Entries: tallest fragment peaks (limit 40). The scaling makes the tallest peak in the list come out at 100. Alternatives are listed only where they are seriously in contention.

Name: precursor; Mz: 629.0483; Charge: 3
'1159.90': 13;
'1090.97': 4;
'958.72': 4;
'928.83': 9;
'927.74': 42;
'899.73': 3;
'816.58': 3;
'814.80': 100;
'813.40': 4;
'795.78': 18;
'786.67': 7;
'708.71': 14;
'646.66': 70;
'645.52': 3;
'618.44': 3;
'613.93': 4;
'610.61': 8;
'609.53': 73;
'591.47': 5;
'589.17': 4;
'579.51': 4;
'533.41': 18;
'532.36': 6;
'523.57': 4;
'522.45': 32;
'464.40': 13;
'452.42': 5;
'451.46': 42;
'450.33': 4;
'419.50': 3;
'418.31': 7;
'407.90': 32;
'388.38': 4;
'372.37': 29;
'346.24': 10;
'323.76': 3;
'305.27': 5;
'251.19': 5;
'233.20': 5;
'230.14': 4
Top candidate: (tmtpro)-LDLPALYSVSAK(tmtpro) - secure
Modifications: a TMTpro tag on the N-terminus and a TMTpro tag on K12 | Calculated mass: 1884.1217 Da | Mass error: +0.7 ppm | Intensity explained: 89% | Cleavages seen: 11 of 11 | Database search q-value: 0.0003 | Protein: ATPase family, AAA domain containing 2B (Atad2b, E9Q166) | Taxon: Mus musculus | Stretches of unproven order: none
Identified fragments: 451.46 -> y1; 522.45 -> y2; 609.53 -> y3; 305.27 -> y3^2+; 708.71 -> y4; 795.78 -> y5; 958.72 -> y6; 418.31 -> b1; 533.41 -> b2; 646.66 -> b3; 372.37 -> b4^2+; 814.80 -> b5; 407.90 -> b5^2+; 927.74 -> b6; 464.40 -> b6^2+; 1090.97 -> b7; 591.47 -> y3-H2O; 1159.90 -> b8-H2O; 618.44 -> a3; 786.67 -> a5; 452.42 -> y1 13C; 523.57 -> y2 13C; 610.61 -> y3 13C; 928.83 -> b6 13C

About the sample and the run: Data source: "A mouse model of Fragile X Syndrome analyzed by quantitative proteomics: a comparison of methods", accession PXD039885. The origin of the sample is Mus musculus. Recorded for this sample: material: cerebellum; tmt mix: wild type and Fmr1 knockout. Digest: trypsin. For these measurements the instrument was Orbitrap Eclipse and fragmentation was done by HCD. Fragment m/z values are accurate only to about 0.5.